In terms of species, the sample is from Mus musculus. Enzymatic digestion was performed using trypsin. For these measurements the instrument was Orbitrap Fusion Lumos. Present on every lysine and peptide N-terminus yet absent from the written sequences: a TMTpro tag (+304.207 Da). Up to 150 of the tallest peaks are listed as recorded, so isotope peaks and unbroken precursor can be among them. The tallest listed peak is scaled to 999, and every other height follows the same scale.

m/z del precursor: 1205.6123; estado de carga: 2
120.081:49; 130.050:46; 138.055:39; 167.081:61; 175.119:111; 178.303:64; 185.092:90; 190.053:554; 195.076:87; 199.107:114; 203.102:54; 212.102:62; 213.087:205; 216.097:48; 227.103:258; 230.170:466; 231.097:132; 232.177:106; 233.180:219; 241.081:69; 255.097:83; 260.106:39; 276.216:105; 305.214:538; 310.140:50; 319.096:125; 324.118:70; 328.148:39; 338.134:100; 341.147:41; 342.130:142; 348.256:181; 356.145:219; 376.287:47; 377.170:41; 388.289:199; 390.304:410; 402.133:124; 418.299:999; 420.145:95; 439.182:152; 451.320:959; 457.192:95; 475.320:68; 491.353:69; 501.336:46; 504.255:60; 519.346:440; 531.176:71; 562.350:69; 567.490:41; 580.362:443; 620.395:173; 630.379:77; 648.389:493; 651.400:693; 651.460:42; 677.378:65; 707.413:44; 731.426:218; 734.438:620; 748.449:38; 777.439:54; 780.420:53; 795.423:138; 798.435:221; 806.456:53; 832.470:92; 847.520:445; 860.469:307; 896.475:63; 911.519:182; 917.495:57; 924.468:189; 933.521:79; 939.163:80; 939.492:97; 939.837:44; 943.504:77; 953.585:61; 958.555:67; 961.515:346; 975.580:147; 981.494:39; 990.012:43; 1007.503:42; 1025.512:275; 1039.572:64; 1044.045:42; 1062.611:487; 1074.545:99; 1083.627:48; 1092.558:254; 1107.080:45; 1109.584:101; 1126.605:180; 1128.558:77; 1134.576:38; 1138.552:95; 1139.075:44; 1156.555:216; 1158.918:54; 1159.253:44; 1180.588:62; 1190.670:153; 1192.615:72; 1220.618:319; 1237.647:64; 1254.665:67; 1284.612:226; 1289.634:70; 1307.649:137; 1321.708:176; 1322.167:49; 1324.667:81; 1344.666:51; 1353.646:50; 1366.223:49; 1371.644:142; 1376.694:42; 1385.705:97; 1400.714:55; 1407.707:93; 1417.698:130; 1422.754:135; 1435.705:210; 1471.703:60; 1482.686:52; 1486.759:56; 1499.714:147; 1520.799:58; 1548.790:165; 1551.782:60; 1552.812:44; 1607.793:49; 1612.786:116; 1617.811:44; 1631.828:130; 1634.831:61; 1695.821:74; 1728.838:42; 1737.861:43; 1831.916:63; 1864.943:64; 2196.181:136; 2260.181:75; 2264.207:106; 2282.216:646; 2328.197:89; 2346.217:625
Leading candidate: LTEM[+15.9949]ETMQSQLM[+15.9949]AEK (confident)
Formula: C88[13C]14H174N20[15N]4O35S3 | Explained intensity: 57% | Backbone bonds with an ion: 14 of 14 | Taxon: Mus musculus
Fragment assignments: 305.214 = whole tag, 390.304 = a1, 418.299 = b1, 451.320 = y1, 491.353 = a2, 501.336 = b2-18, 519.346 = b2, 562.350 = y2-18, 580.362 = y2, 620.395 = a3, 630.379 = b3-18, 648.389 = b3, 651.400 = y3, 731.426 = b4-64, 734.438 = y4-64, 780.420 = y4-18, 795.423 = b4, 798.435 = y4, 847.520 = y5-64, 860.469 = b5-64, 896.475 = a5, 911.519 = y5, 924.468 = b5, 961.515 = b6-64, 975.580 = y6-64, 1007.503 = b6-18, 1025.512 = b6, 1039.572 = y6, 1062.611 = y7-64, 1092.558 = b7-64, 1109.584 = y7-17, 1126.605 = y7, 1128.558 = a7, 1138.552 = b7-18, 1156.555 = b7, 1190.670 = y8-64, 1220.618 = b8-64, 1237.647 = y8-17, 1254.665 = y8, 1284.612 = b8, 1307.649 = b9-64, 1321.708 = y9-64, 1353.646 = b9-18, 1371.644 = b9, 1385.705 = y9, 1422.754 = y10-64, 1435.705 = b10-64, 1471.703 = a10, 1482.686 = b10-17, 1486.759 = y10, 1499.714 = b10, 1548.790 = b11-64, 1612.786 = b11, 1695.821 = b12-64